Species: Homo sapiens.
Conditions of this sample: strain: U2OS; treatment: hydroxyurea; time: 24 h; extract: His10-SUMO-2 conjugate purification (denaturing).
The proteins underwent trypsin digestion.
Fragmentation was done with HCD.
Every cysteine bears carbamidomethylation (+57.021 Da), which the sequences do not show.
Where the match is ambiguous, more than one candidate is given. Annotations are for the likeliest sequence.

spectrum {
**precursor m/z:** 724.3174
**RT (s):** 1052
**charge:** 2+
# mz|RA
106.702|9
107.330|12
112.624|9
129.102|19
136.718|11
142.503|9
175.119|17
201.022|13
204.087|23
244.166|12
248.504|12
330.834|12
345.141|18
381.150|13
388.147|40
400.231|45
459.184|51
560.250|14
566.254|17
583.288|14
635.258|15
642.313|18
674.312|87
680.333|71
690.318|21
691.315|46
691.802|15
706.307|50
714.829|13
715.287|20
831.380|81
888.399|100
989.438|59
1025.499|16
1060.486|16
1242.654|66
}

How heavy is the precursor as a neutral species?
Mass (neutral) 1446.620 Da, computed as (m/z − 1.00728) × 2.

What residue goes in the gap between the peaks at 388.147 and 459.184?
Difference 71.037, in line with alanine (A) (residue mass 71.037).

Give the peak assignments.
  888.399 y(8)
  831.380 y(7)
  459.184 b(4)
  400.231 y(3)
  388.147 b(3)
  175.119 y(1)
  1060.486 y(10)

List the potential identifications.
[Carbamyl]-TENATGPSSCPQR
Estimated confidence: near certain
Next best: none found